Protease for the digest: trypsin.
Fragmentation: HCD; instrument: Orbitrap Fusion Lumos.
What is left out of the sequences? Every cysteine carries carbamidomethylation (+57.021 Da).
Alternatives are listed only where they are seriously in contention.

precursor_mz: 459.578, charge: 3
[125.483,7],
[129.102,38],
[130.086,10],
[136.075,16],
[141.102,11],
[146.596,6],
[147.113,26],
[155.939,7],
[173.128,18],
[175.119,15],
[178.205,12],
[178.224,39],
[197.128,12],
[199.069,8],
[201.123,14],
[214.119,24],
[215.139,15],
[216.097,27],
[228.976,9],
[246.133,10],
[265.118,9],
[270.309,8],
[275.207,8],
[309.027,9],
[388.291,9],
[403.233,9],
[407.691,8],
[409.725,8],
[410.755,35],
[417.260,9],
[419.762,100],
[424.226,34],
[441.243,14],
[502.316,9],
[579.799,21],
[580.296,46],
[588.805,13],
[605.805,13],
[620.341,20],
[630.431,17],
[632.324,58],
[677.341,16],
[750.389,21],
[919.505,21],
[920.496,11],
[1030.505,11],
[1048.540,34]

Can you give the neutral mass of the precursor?
Computed: 1375.712 Da. Method: (m/z − 1.00728) × 3.

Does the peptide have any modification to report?
Yes, specifically a diglycine remnant of ubiquitin on K7.

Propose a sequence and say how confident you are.
LSQECEK[+114.0429]LKK
Chance of being right: 0.99

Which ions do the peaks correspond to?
{"y1-H2O": 129.102, "y1-NH3": 130.086, "y1": 147.113, "a2": 173.128, "b2": 201.123, "y2": 275.207, "y3": 388.291, "y8-H2O++": 579.799, "y8-NH3++": 580.296, "y8++": 588.805, "y4": 630.431, "y9++": 632.324, "y6": 919.505, "y7": 1048.540}